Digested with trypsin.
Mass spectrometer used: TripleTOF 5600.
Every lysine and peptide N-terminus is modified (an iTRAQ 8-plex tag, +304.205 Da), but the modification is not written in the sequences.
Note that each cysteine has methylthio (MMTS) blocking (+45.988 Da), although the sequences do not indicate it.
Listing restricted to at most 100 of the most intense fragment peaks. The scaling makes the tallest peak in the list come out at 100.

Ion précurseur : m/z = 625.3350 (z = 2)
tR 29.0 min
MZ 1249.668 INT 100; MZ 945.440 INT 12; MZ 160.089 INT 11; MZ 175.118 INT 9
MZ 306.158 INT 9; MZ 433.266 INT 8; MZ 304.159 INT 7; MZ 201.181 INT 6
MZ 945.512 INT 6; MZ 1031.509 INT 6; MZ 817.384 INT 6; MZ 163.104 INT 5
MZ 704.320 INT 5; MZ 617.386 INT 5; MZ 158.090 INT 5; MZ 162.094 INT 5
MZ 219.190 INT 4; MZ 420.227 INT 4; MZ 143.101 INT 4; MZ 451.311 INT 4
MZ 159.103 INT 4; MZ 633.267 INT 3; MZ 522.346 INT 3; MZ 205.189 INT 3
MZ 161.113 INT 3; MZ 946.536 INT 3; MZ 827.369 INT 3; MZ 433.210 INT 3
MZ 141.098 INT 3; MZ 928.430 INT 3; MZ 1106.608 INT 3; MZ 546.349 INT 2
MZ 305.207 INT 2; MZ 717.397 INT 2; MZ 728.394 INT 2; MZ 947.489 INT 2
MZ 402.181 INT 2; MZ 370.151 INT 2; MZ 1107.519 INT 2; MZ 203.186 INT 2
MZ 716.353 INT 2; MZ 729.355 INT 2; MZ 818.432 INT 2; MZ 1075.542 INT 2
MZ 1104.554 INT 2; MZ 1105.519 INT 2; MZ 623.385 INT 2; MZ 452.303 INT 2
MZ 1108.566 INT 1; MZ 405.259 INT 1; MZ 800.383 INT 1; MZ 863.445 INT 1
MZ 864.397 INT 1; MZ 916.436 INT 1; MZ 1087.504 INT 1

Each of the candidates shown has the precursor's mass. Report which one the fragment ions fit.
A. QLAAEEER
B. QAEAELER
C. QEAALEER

A fits best. Count of matched b and y ions: 7 for A, 4 for B and 5 for C.

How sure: 0.90
Peak assignments: 158.090 = y1-NH3, 175.118 = y1, 304.159 = y2, 305.207 = intact tag, 433.266 = b1, 546.349 = b2, 617.386 = b3, 633.267 = y5, 704.320 = y6, 800.383 = y7-NH3, 817.384 = y7, 1075.542 = b7